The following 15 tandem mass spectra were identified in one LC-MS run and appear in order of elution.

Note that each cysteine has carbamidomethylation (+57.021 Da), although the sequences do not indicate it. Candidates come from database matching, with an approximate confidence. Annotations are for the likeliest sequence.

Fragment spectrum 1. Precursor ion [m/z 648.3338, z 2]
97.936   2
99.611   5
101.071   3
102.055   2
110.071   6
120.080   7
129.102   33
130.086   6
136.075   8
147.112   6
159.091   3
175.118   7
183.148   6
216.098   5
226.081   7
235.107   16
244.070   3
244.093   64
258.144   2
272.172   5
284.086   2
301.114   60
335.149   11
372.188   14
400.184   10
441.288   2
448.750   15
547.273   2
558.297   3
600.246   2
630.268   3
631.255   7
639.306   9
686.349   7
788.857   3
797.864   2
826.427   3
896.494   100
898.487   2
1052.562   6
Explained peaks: y1 at 175.118, y2 at 272.172, y5 at 558.297, y6 at 686.349, y8 at 896.494, y8++ at 448.750, b2 at 244.093, b3 at 301.114, b4 at 400.184, b2-H2O at 226.081, b3-NH3 at 284.086, a2 at 216.098, a4 at 372.188, immonium Q at 101.071, immonium E at 102.055
Possible identities:
#1 NEGVPIQSAQPR (0.90)

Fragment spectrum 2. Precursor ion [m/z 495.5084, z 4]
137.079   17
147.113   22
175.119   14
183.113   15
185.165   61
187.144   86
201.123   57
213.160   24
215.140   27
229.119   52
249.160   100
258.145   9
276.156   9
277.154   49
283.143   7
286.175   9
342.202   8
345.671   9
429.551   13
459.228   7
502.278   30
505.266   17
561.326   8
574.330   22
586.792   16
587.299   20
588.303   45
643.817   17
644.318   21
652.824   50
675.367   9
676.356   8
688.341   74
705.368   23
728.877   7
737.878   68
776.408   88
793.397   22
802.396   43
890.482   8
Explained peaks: y1 at 147.113, y2 at 276.156, y8++ at 502.278, y10++ at 588.303, y11++ at 652.824, y12++ at 688.341, y12+++ at 459.228, y13++ at 737.878, y14++ at 802.396, b2 at 277.154, b4 at 505.266, b6 at 675.367, y2-H2O at 258.145, y11-H2O++ at 643.817, y11-NH3++ at 644.318, y13-H2O++ at 728.877, y14-H2O++ at 793.397, a2 at 249.160, int. LV-CO at 185.165, int. VE-CO at 201.123, int. LV at 213.160, int. VE at 229.119, int. LVE at 342.202
Possible identities:
#1 YLVEVAEGDSRKENIEK (0.99)

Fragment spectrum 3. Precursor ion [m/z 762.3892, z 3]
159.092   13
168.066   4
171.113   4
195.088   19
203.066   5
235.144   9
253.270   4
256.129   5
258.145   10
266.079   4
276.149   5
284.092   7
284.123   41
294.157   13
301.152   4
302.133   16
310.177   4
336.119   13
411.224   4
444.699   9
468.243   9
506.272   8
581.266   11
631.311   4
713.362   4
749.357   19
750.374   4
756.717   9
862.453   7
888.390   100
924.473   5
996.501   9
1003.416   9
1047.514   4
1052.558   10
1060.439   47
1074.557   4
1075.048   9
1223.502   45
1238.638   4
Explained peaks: y7 at 924.473, y8 at 1052.558, y9 at 1238.638, y17++ at 996.501, y19++ at 1074.557, b2 at 195.088, b3 at 294.157, b6 at 581.266, b8 at 749.357, b9 at 862.453, b11 at 1047.514, y2-H2O at 258.145, b3-H2O at 276.149, p-NH3+++ at 756.717, int. SPA at 256.129, immonium W at 159.092
Possible identities:
#1 HGVAESPAIANWKDEYLKEK (0.90)

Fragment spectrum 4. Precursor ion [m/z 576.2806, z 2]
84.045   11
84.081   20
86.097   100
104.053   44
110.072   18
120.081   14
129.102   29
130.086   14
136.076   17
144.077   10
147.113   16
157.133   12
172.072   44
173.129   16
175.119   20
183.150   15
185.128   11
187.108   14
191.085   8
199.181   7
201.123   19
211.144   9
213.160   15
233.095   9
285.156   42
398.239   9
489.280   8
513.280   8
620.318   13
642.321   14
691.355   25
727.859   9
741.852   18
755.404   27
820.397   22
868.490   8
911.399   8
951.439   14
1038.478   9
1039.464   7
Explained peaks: y1 at 175.119, y4 at 489.280, y5 at 620.318, y6 at 691.355, y7 at 820.397, y8 at 951.439, y9 at 1038.478, b2 at 201.123, a2 at 173.129, immonium E-H2O at 84.045, immonium L/I at 86.097, immonium M at 104.053
Possible identities:
#1 LSMEAMNSIR (0.99)

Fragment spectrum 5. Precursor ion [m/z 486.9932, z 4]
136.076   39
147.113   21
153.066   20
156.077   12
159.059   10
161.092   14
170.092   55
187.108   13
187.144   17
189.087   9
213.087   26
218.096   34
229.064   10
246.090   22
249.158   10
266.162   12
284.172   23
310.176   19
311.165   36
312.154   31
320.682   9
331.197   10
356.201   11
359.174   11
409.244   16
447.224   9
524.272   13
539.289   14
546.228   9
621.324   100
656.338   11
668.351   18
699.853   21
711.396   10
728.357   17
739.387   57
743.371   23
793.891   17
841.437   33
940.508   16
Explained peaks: y1 at 147.113, y2 at 284.172, y6 at 728.357, y7 at 841.437, y8 at 940.508, y9++ at 539.289, y11++ at 656.338, y12++ at 699.853, y13++ at 743.371, y14++ at 793.891, b2 at 246.090, b3 at 359.174, y2-H2O at 266.162, b2-NH3 at 229.064, a2 at 218.096, immonium Y at 136.076
Possible identities:
#1 NMITSSYAHVLSDEIHK (0.99)
Likely co-fragmented peptide: GFGHIGVAVPDVYK/3 at m/z 486.93, with y2 at 310.176, y3 at 409.244, y4 at 524.272, y5 at 621.324, b7 at 668.351, b8 at 739.387

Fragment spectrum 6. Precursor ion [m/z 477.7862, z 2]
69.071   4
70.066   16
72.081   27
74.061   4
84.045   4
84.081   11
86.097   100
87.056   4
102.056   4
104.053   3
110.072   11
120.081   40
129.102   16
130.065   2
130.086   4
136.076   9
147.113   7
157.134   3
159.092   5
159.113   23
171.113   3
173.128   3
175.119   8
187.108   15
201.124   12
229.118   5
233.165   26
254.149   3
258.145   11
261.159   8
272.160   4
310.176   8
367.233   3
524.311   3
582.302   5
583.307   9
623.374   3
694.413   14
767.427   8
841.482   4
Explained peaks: y1 at 147.113, y2 at 310.176, y4 at 524.311, y5 at 623.374, y6 at 694.413, y7 at 841.482, b2 at 261.159, y1-H2O at 129.102, y1-NH3 at 130.086, a2 at 233.165, int. AV at 171.113, int. VT-CO at 173.128, int. VT at 201.124, int. AVT-H2O at 254.149, int. AVT at 272.160, immonium V at 72.081, immonium T at 74.061, immonium K-NH3 at 84.081, immonium L/I at 86.097, immonium F at 120.081, immonium Y at 136.076
Possible identities:
#1 IFAVTLYK (0.99)

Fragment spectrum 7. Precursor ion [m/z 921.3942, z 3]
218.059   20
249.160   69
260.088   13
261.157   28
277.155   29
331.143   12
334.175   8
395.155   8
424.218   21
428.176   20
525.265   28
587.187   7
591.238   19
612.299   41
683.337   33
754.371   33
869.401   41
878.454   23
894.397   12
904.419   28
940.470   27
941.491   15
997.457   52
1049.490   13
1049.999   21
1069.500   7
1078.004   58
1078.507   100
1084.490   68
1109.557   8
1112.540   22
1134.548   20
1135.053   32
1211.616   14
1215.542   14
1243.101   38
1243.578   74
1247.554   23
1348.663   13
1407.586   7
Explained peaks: y2 at 261.157, y3 at 424.218, y4 at 525.265, y5 at 612.299, y6 at 683.337, y7 at 754.371, y8 at 869.401, y10 at 997.457, y11 at 1084.490, y12 at 1247.554, y13 at 1407.586, b3 at 260.088, b6-H2O at 591.238, b9-H2O at 894.397, int. SVF at 334.175
Possible identities:
#1 SDGYSVFGVQSGGNCYSGADAASTYNK (0.90)

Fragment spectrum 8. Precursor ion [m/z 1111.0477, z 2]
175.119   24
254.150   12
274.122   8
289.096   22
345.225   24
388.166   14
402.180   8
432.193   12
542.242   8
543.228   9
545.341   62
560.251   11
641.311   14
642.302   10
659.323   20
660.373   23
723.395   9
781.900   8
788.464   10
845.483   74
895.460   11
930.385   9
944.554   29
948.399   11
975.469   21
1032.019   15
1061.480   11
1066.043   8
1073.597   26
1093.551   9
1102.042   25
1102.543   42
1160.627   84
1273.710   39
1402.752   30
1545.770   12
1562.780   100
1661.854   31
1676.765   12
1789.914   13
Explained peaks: y1 at 175.119, y3 at 345.225, y5 at 545.341, y6 at 660.373, y7 at 788.464, y8 at 845.483, y9 at 944.554, y10 at 1073.597, y11 at 1160.627, y12 at 1273.710, y13 at 1402.752, y14 at 1562.780, y14++ at 781.900, y15 at 1661.854, y16 at 1789.914, y16++ at 895.460, y17++ at 975.469, y18++ at 1032.019, b4 at 432.193, b5 at 560.251, b6 at 659.323, b8 at 948.399, b9 at 1061.480, b15 at 1676.765, y14-NH3 at 1545.770, b3-H2O at 254.150, b5-H2O at 542.242, b5-NH3 at 543.228, b6-H2O at 641.311, b8-H2O at 930.385, p-H2O++ at 1102.042, p-NH3++ at 1102.543, int. LC at 274.122, int. CQ at 289.096, int. CQV at 388.166, int. LCQ at 402.180
Possible identities:
#1 GTLCQVCEISEVGKDSIGLR (0.99)

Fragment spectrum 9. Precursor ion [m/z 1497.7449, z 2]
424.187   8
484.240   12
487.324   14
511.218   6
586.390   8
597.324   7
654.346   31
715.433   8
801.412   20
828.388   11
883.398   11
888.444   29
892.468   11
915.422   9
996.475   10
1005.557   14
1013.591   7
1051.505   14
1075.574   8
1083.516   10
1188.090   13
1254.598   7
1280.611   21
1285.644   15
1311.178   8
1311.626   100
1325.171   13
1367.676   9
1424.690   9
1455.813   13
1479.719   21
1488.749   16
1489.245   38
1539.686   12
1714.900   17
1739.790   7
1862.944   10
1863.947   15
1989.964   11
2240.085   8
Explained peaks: y4 at 487.324, y5 at 586.390, y6 at 715.433, y9 at 1013.591, y13 at 1455.813, y16 at 1714.900, y18 at 1989.964, y20 at 2240.085, y24++ at 1325.171, b8 at 892.468, b9 at 1005.557, b11 at 1280.611, b13 at 1424.690, b14 at 1539.686, b16 at 1739.790, b23++ at 1254.598, b25++ at 1367.676, p-H2O++ at 1488.749, p-NH3++ at 1489.245
Possible identities:
#1 LMTPAQIHICDGSDAENKANIEVLLNK (0.90)

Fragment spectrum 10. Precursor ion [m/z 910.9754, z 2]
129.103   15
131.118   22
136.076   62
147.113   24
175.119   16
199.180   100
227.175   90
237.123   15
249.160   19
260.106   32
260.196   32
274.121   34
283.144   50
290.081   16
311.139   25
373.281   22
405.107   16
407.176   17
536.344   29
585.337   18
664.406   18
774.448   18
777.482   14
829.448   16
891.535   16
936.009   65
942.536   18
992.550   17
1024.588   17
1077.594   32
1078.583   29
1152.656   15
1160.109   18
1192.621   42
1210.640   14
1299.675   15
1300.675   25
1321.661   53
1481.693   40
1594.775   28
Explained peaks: y1 at 147.113, y2 at 260.196, y3 at 373.281, y4 at 536.344, y5 at 664.406, y6 at 777.482, y7 at 891.535, y9 at 1077.594, y10 at 1192.621, y11 at 1321.661, y12 at 1481.693, y13 at 1594.775, b2 at 227.175, y1-H2O at 129.103, a2 at 199.180, int. LC at 274.121, int. CE at 290.081, int. CED at 405.107, immonium Y at 136.076
Possible identities:
#1 LILCEDGENLQYILK (0.99)

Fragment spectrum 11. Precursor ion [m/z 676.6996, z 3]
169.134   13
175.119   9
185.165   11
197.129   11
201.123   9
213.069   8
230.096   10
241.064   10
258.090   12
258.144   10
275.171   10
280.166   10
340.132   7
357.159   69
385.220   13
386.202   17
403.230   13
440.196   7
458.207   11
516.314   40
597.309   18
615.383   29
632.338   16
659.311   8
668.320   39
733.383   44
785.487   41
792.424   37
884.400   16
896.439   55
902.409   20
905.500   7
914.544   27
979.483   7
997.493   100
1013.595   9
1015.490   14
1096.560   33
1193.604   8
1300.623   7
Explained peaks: y2 at 275.171, y3 at 403.230, y4 at 516.314, y5 at 615.383, y7 at 785.487, y9 at 1013.595, b9 at 902.409, b10 at 1015.490, b13 at 1300.623, y2-NH3 at 258.144, y3-H2O at 385.220, y3-NH3 at 386.202, b9-H2O at 884.400, b10-H2O at 997.493, b11-H2O at 1096.560, int. TV at 201.123
Possible identities:
#1 LGGTVEDTELVEGLVLQQK (0.99)

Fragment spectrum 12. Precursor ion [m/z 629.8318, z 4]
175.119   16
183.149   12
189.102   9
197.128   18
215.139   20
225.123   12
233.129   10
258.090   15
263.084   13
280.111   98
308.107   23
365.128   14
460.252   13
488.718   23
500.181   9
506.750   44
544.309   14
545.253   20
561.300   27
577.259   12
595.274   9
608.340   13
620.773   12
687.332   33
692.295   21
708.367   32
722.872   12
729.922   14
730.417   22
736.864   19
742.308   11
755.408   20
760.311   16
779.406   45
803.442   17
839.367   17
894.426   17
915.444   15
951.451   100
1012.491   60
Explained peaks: y7 at 803.442, b6 at 692.295, b7 at 839.367, b8++ at 488.718, b9++ at 545.253, b12++ at 687.332, b13++ at 736.864
Possible identities:
#1 RFESGDFHLINGVLQTAHSLFK (0.90)

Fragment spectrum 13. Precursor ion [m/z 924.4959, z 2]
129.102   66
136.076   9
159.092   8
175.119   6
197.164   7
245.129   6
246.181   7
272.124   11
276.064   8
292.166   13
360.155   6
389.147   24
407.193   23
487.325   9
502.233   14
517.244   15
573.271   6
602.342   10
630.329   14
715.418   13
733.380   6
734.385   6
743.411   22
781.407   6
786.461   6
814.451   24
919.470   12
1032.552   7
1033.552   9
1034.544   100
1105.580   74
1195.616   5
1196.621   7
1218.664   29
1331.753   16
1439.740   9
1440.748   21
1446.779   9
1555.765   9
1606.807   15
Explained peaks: y1 at 175.119, y6 at 781.407, y9 at 1034.544, y10 at 1105.580, y11 at 1218.664, y12 at 1331.753, y13 at 1446.779, y14 at 1606.807, b4 at 517.244, b5 at 630.329, b6 at 743.411, b7 at 814.451, a6 at 715.418, int. CD at 276.064, int. ICD at 389.147, int. ICDL at 502.233
Possible identities:
#1 KICDLIAPGVFNMLTR (0.99)
Likely co-fragmented peptide: YKDPFYLWMDAGIVK/2 at m/z 923.46, with y2 at 246.181, b2 at 292.166, b3 at 407.193, y5 at 487.325, y8 at 919.470, y9 at 1032.552, y10 at 1195.616, y12 at 1439.740

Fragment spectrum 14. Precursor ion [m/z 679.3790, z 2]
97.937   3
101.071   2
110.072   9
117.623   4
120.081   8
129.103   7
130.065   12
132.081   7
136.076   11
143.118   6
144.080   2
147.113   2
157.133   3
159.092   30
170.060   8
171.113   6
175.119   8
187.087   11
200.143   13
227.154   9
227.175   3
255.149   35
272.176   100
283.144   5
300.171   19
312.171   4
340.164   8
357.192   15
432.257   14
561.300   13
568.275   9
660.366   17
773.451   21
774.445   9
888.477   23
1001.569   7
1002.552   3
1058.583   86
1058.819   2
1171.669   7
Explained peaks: y1 at 175.119, y4 at 432.257, y5 at 561.300, y6 at 660.366, y7 at 773.451, y8 at 888.477, y9 at 1001.569, y10 at 1058.583, y11 at 1171.669, b2 at 300.171, b3 at 357.192, a2 at 272.176, int. IG-CO at 143.118, int. IG at 171.113, immonium W at 159.092
Possible identities:
#1 WIGLDLVEGTVR (0.99)

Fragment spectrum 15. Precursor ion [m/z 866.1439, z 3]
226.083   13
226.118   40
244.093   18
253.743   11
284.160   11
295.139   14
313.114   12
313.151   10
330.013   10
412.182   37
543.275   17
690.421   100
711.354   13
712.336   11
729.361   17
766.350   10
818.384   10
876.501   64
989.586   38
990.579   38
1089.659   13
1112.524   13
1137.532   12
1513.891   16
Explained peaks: y6 at 690.421, y7 at 876.501, y8 at 989.586, y13 at 1513.891, b2 at 244.093, b5 at 543.275, b6 at 729.361, b2-H2O at 226.083, b3-H2O at 313.114, b4-H2O at 412.182, b6-H2O at 711.354, b6-NH3 at 712.336, int. PQ at 226.118, int. PSV at 284.160, int. PQS-H2O at 295.139, int. PQS at 313.151
Possible identities:
#1 NESVLWPSVAPQSLVLWPGLYLK (0.90)

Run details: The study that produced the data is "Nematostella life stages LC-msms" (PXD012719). This one is from Nematostella vectensis. Proteins were subjected to digestion with trypsin. Instrument: Q Exactive (fragmentation by HCD).